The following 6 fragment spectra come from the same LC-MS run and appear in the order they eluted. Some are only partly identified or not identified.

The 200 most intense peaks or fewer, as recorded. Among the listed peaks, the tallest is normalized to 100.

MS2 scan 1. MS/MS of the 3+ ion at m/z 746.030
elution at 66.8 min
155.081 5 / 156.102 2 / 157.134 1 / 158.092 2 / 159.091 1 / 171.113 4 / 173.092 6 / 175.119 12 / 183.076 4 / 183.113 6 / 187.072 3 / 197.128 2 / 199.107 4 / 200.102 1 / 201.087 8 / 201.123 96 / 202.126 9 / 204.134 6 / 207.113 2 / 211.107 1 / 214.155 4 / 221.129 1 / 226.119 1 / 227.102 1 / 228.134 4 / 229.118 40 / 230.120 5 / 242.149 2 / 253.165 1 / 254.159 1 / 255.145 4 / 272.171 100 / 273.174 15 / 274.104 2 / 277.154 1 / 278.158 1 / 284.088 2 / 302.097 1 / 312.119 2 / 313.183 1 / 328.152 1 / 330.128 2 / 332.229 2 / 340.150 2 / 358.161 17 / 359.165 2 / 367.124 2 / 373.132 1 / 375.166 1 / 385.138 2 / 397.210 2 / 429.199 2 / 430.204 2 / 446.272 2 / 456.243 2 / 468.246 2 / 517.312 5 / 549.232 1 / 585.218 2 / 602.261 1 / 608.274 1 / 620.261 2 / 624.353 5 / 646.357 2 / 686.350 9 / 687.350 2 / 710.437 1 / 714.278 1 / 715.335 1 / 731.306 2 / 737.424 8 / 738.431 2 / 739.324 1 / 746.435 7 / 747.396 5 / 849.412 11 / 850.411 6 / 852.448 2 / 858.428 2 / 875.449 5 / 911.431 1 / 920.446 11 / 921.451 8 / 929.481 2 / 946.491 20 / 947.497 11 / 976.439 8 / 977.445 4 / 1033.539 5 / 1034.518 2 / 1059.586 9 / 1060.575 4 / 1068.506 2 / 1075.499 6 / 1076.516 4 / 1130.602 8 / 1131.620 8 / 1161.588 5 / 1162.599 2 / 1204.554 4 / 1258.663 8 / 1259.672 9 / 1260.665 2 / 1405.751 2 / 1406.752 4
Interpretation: DLEAEGDTFGAAIAQTEANKGK
Probability correct: 0.99
PTMs: none; Neutral mass: 2235.068 Da
Matched peaks: 204.134 [y2], 332.229 [y3], 446.272 [y4], 517.312 [y5], 646.357 [y6], 875.449 [y8], 946.491 [y9], 1059.586 [y10], 1130.602 [y11], 1258.663 [y13], 1405.751 [y14], 229.118 [b2], 358.161 [b3], 429.199 [b4], 858.428 [y8-NH3], 929.481 [y9-NH3], 211.107 [b2-H2O], 340.150 [b3-H2O], 201.123 [a2], 173.092 [int. EA-CO], 183.076 [int. EA-H2O], 187.072 [int. EG], 200.102 [int. AQ], 201.087 [int. EA], 274.104 [int. GDT], 284.088 [int. EGD-H2O], 302.097 [int. EGD], 312.119 [int. EAE-H2O], 330.128 [int. EAE], 373.132 [int. AEGD], 202.126 [a2 13C], 230.120 [b2 13C], 359.165 [b3 13C], 947.497 [y9 13C], 1259.672 [y13 13C], 1260.665 [y13 13C2]

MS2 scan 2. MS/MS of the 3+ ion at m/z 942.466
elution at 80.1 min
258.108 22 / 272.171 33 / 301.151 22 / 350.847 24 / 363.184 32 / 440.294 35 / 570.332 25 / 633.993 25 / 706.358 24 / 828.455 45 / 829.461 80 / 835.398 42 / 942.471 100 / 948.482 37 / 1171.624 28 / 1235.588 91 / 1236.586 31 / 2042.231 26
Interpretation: VGKEGVVTVEESQTFGTELELTEGMR
Probability correct: 0.60
Neutral mass: 2824.376 Da
Matched peaks: 363.184 [y3], 706.358 [y6], 835.398 [y7], 948.482 [y8], 1235.588 [y11], 570.332 [b6], 942.471 [prec^3], 1236.586 [y11 13C]

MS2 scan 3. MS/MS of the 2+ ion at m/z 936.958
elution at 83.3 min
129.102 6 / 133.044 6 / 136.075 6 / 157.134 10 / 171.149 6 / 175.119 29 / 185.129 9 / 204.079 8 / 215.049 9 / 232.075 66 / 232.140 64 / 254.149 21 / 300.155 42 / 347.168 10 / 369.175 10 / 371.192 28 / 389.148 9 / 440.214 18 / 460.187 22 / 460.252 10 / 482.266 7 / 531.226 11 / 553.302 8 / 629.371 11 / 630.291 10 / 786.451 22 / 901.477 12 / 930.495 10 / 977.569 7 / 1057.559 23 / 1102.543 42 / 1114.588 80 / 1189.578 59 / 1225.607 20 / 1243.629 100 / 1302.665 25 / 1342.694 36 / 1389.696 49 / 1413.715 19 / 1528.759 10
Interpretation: AC(cam)LDAVEGGVDAAAIIDGR
Probability correct: 0.99
PTMs: carbamidomethylation on C2; Neutral mass: 1871.901 Da
Matched peaks: 175.119 [y1], 232.140 [y2], 347.168 [y3], 460.252 [y4], 786.451 [y8], 901.477 [y9], 1057.559 [y11], 1114.588 [y12], 1243.629 [y13], 1342.694 [y14], 1528.759 [y16], 232.075 [b2], 460.187 [b4], 531.226 [b5], 630.291 [b6], 1225.607 [y13-H2O], 204.079 [a2], 157.134 [int. AI-CO], 185.129 [int. AI], 300.155 [int. LDA], 389.148 [int. C(cam)LD], 133.044 [imm(C(cam))]

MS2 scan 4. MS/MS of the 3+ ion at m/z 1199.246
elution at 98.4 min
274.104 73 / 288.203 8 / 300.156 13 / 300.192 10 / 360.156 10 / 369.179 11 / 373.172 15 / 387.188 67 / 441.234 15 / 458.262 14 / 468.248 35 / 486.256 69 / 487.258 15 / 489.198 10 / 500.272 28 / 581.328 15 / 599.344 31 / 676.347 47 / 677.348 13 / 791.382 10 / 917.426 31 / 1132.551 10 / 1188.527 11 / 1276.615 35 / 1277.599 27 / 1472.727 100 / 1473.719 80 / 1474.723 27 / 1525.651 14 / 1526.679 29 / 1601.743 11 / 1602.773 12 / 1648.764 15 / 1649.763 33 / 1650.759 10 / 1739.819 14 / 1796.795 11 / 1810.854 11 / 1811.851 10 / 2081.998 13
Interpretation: VLSGELPFDESLLDGVDAHEPVGSAQAADMQELR
Probability correct: 0.90
PTMs: none; Neutral mass: 3594.716 Da
Matched peaks: 288.203 [y2], 676.347 [y5], 791.382 [y6], 1132.551 [y10], 1276.615 [y12], 1472.727 [y14], 1601.743 [y15], 1648.764 [y31^2], 300.192 [b3], 486.256 [b5], 599.344 [b6], 387.188 [y6-H2O^2], 1739.819 [y33-H2O^2], 468.248 [b5-H2O], 581.328 [b6-H2O], 458.262 [a5], 274.104 [int. SGE], 300.156 [int. GEL], 360.156 [int. PFD], 487.258 [int. ELPF], 489.198 [int. PFDE], 677.348 [y5 13C], 1473.719 [y14 13C], 1474.723 [y14 13C2]

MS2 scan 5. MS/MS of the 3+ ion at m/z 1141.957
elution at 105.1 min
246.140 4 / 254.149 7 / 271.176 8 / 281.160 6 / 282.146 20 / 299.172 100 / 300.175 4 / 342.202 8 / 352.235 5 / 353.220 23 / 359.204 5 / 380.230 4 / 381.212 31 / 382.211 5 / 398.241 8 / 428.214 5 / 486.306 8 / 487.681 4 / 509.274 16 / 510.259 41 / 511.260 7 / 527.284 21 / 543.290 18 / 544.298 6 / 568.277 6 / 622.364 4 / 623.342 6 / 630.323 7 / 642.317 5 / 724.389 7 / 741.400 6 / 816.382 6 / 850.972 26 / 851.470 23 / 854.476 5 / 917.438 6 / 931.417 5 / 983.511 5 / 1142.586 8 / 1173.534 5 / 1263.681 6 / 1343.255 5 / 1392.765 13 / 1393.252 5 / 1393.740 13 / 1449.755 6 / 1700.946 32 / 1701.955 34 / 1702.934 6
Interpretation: QGIVEITGTEGTIVIPDPNTFGGAISITRPLTR
Probability correct: 0.60
Neutral mass: 3422.849 Da
Matched peaks: 486.306 [y4], 1700.946 [y16], 850.972 [y16^2], 1392.765 [y27^2], 299.172 [b3], 398.241 [b4], 527.284 [b5], 281.160 [b3-H2O], 282.146 [b3-NH3], 380.230 [b4-H2O], 381.212 [b4-NH3], 509.274 [b5-H2O], 510.259 [b5-NH3], 622.364 [b6-H2O], 623.342 [b6-NH3], 724.389 [b7-NH3], 271.176 [a3], 342.202 [int. IVE], 300.175 [b3 13C], 511.260 [b5-NH3 13C], 851.470 [y16^2 13C], 1701.955 [y16 13C]

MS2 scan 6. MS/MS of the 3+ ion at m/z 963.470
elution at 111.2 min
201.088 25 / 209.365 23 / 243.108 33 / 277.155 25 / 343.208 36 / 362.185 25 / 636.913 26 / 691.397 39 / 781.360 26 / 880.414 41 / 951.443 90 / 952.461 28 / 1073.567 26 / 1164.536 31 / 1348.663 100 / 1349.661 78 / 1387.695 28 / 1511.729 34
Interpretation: HVMPLIQDDDLAYLAELADEM(ox)SAAIK
Probability correct: 0.60
Neutral mass: 2887.388 Da
Matched peaks: 880.414 [y8], 951.443 [y9], 691.397 [b6], 1164.536 [b10], 1348.663 [b12], 1511.729 [b13], 201.088 [int. AE], 277.155 [int. YL], 1349.661 [b12 13C]

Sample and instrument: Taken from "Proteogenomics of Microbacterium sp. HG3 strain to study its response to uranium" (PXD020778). The sample analysed here came from Microbacterium sp. Sample conditions: strain: HG3. The proteins had been digested by trypsin. What were the spectra measured on? Q Exactive HF.